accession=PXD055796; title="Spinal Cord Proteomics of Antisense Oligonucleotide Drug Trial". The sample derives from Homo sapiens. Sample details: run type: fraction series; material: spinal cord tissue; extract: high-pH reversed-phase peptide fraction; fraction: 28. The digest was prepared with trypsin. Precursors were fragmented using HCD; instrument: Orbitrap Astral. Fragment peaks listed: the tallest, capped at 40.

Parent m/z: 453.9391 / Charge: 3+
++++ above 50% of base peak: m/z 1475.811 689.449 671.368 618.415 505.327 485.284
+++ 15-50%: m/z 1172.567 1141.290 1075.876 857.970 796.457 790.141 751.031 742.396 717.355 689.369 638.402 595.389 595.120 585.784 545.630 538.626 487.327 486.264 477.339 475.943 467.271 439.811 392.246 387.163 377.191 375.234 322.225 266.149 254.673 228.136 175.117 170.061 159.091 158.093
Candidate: [+304.2071]-SLLAWQS[-18.0106]LR (confidence 50%); else another sequence or form (confidence 50%)
Measured neutral mass: 1358.795 Da
Peak assignments:
505.327 b2
485.284 y4
671.368 y5
618.415 b3
689.449 b4
159.091 imm(W)
392.246 b1
742.396 y6
175.117 y1
158.093 y1-NH3
487.327 b2-H2O
477.339 a2
467.271 y4-H2O